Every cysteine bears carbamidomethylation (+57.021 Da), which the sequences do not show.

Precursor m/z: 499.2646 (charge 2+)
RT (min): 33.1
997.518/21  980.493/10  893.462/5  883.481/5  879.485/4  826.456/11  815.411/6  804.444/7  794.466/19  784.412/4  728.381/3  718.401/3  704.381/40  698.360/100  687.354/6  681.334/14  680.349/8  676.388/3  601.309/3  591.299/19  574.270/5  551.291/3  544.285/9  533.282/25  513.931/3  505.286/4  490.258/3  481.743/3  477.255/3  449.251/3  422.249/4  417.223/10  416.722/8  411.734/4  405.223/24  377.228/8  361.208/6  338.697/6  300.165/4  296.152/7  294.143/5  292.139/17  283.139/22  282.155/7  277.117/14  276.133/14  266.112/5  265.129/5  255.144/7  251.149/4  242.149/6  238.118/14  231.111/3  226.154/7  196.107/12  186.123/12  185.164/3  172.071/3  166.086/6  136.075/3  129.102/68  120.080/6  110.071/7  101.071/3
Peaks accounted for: 166.086 is y(1), 294.143 is y(2), 544.285 is y(4), 601.309 is y(5), 698.360 is y(6), 826.456 is y(7), 883.481 is y(8), 172.071 is b(2), 300.165 is b(3), 591.299 is b(6), 296.152 is b(6)(2+), 704.381 is b(7), 416.722 is b(8)(2+), 276.133 is y(2)-H2O, 277.117 is y(2)-NH3, 681.334 is y(6)-NH3, 282.155 is b(3)-H2O, 283.139 is b(3)-NH3, 574.270 is b(6)-NH3, 687.354 is b(7)-NH3, 815.411 is b(8)-NH3, 676.388 is a(7), 490.258 is parent-H2O(2+), 997.518 is parent, 186.123 is internal GK, 226.154 is internal KP, 242.149 is internal LQ, 251.149 is internal HL, 292.139 is internal PGH, 405.223 is internal PGHL, 533.282 is internal PGHLQ, 101.071 is imm Q, 110.071 is imm H, 120.080 is imm F
Candidates, best first:
1. NGKPGHLQF (prob. 0.99)
Modifications: none
Formula: C45H68N14O12
Calculated monoisotopic mass: 996.5141 Da
Intensity explained: 65%
Bonds covered: 8 of 8
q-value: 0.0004
Residues whose order the peaks leave open: none

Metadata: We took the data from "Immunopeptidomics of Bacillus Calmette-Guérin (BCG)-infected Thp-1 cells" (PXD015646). The sample: organism: Homo sapiens infected with Mycobacterium bovis BCG; strain: THP-1; material: macrophage-like cells (PMA-differentiated); treatment: infection with BCG-GFP; extract: HLA class I-bound peptides (W6/32 immunoprecipitation); fraction: pooled odd HPLC fractions. Keep in mind that nobody digested this sample with a protease before measuring it. The mass spectrometer was Orbitrap Fusion Lumos.